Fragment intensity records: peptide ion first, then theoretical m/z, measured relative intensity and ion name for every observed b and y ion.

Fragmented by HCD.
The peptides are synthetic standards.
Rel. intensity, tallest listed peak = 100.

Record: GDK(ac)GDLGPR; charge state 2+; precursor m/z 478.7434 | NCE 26
173.0557   7 "b2+",
175.1190   3 "y1+",
272.1717   8 "y2+",
329.1932   35 "y3+",
343.1612   34 "b3+",
392.7192   60 "y7++",
400.1827   3 "b4+",
442.2773   33 "y4+",
450.2327   7 "y8++",
515.2096   4 "b5+",
557.3042   19 "y5+",
614.3256   100 "y6+",
628.2937   4 "b6+",
784.4312   18 "y7+"

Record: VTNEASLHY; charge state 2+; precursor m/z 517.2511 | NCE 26
182.0812   5 "y1+",
201.1234   41 "b2+",
315.1663   4 "b3+",
319.1401   16 "y2+",
417.1931   10 "y7++",
426.7141   3 "b8++",
432.2242   4 "y3+",
444.2089   6 "b4+",
467.7169   18 "y8++",
515.2460   2 "b5+",
519.2562   21 "y4+",
590.2933   31 "y5+",
719.3359   21 "y6+",
833.3788   100 "y7+",
934.4265   39 "y8+"

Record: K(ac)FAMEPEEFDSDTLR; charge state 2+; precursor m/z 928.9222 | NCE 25
175.1190   2 "y1+",
318.1812   21 "b2+",
389.2183   37 "b3+",
520.2588   10 "b4+",
591.3097   5 "y5+",
604.7751   4 "y10++",
649.3014   28 "b5+",
706.3366   4 "y6+",
770.3352   1 "y13++",
843.8694   1 "y14++",
853.4050   7 "y7+",
875.3968   1 "b7+",
982.4476   3 "y8+",
1004.4393   2 "b8+",
1111.4902   2 "y9+",
1151.5078   1 "b9+",
1208.5430   100 "y10+",
1337.5856   25 "y11+",
1468.6261   19 "y12+",
1539.6632   23 "y13+",
1686.7316   2 "y14+"

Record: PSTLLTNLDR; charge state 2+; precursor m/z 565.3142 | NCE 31
175.1190   22 "y1+",
185.0921   30 "b2+",
286.1397   25 "b3+",
290.1459   4 "y2+",
399.2238   19 "b4+",
403.2299   6 "y3+",
473.2718   1 "y8++",
512.3079   7 "b5+",
517.2729   18 "y4+",
618.3206   89 "y5+",
731.4046   100 "y6+",
844.4887   57 "y7+",
945.5364   73 "y8+",
955.5095   4 "b9+",
1032.5684   82 "y9+"

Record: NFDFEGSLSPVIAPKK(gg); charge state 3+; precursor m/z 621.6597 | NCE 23
261.1557   3 "y1+",
262.1186   27 "b2+",
279.1739   3 "y4++",
335.7159   5 "y5++",
377.1456   10 "b3+",
389.2507   2 "y2+",
433.7766   100 "y7++",
477.2926   21 "y8++",
486.3035   40 "y3+",
524.2140   5 "b4+",
533.8346   2 "y9++",
557.3406   43 "y4+",
577.3506   2 "y10++",
605.8613   11 "y11++",
653.2566   8 "b5+",
670.4246   48 "y5+",
710.2780   2 "b6+",
743.9169   12 "y13++",
769.4930   8 "y6+",
797.3101   8 "b7+",
801.4303   31 "y14++",
866.5458   43 "y7+",
874.9645   6 "y15++",
910.3941   7 "b8+",
953.5778   9 "y8+",
997.4261   17 "b9+",
1066.6619   1 "y9+",
1094.4789   1 "b10+",
1193.5474   8 "b11+",
1210.7155   1 "y11+"

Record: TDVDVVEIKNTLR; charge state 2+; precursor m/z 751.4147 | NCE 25
175.1190   16 "y1+",
217.0819   22 "b2+",
316.1503   9 "b3+",
431.1772   57 "b4+",
486.7955   10 "y8++",
503.2936   37 "y4+",
530.2457   44 "b5+",
536.3297   33 "y9++",
593.8431   34 "y10++",
629.3141   22 "b6+",
631.3886   47 "y5+",
643.3774   90 "y11++",
744.4727   49 "y6+",
758.3567   18 "b7+",
871.4407   9 "b8+",
873.5153   97 "y7+",
972.5837   100 "y8+",
1071.6521   9 "y9+",
1186.6790   25 "y10+"

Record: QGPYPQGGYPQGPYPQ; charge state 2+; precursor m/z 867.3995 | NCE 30
147.0764   14 "y1+",
244.1292   100 "y2+",
283.1401   3 "b3+",
407.1925   3 "y3+",
446.2034   2 "b4+",
504.2453   2 "y4+",
543.2562   4 "b5+",
561.2667   6 "y5+",
671.3148   3 "b6+",
689.3253   1 "y6+",
728.3362   2 "b7+",
785.3577   7 "b8+",
786.3781   11 "y7+",
948.4210   19 "b9+",
949.4414   6 "y8+",
1045.4738   2 "b10+",
1173.5323   7 "b11+",
1230.5538   6 "b12+",
1327.6066   1 "b13+",
1490.6699   9 "b14+"

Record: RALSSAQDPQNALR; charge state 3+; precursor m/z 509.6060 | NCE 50
175.1190   100 "y1+",
228.1455   13 "b2+",
288.2030   7 "y2+",
341.2296   7 "b3+",
359.2401   8 "y3+",
428.2616   7 "b4+",
473.2831   17 "y4+",
515.2936   31 "b5+",
586.3307   11 "b6+",
601.3416   15 "y5+",
698.3944   36 "y6+",
714.3893   5 "b7+",
829.4163   4 "b8+"